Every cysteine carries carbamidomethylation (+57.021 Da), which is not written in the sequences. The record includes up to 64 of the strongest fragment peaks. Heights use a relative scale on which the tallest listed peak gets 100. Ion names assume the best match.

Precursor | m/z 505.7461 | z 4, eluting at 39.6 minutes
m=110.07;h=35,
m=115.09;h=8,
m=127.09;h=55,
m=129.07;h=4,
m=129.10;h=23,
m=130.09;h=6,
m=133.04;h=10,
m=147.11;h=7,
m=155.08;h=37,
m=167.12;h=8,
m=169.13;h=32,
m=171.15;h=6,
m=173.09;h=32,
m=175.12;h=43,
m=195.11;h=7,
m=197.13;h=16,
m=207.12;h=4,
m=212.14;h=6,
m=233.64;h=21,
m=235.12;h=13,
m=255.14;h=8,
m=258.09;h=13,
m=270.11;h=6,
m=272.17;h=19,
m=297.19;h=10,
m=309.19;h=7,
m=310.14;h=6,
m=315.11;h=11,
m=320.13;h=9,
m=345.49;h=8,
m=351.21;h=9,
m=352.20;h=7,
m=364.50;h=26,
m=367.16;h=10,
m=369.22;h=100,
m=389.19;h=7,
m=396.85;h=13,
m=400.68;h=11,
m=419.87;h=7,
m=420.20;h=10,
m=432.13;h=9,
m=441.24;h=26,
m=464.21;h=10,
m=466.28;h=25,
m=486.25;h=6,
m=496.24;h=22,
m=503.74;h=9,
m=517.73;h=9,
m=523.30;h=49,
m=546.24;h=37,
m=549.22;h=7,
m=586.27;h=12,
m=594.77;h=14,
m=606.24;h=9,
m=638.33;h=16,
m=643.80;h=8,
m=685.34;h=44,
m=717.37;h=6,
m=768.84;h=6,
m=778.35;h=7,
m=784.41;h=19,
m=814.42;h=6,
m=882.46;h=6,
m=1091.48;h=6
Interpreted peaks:
* 110.07 = imm(H)
* 127.09 = a2
* 133.04 = imm(C(cam))
* 155.08 = b2
* 167.12 = int. PP-CO
* 175.12 = y1
* 195.11 = int. PP
* 207.12 = int. PH-CO
* 233.64 = y4^2
* 235.12 = int. PH
* 255.14 = y2-NH3
* 258.09 = int. PC
* 270.11 = int. PDG
* 272.17 = y2
* 310.14 = int. PPD
* 315.11 = b3
* 345.49 = b10^3
* 351.21 = y3-H2O
* 352.20 = y3-NH3
* 364.50 = b11^3
* 367.16 = int. PPDG
* 369.22 = y3
* 389.19 = int. PHGP
* 396.85 = b12^3
* 400.68 = b8^2
* 464.21 = int. PPPDG
* 466.28 = y4
* 486.25 = int. PHGPP
* 517.73 = b10^2
* 523.30 = y5
* 546.24 = b11^2
* 549.22 = b5
* 594.77 = b12^2
* 606.24 = b6
* 638.33 = y6
* 717.37 = y7-H2O
* 768.84 = b16-H2O^2
* 814.42 = y8-H2O
* 1091.48 = b11
Proposed peptide: GPCPHGPPPHGPPPDGPPPR, confident
Calculated monoisotopic mass: 2018.9533 Da | Precursor error: +1.0 ppm | Explained intensity: 67% | Bond coverage: 14 of 19 | Order taken from the database: G1-P2, P4-H5, P9-H10

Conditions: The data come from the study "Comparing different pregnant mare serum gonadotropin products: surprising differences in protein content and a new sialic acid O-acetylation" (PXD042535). The analysed material came from Equus caballus. The study compares the protein composition and the site-specific N-glycosylation of four commercial pregnant mare serum gonadotropin (equine chorionic gonadotropin) products by proteomics. Each product is one run, analysed for protein identification and glycopeptides. Experimental condition: material: pregnant mare serum gonadotropin product; product: company D. Protein cleavage by trypsin. Note that the instrument was Q Exactive.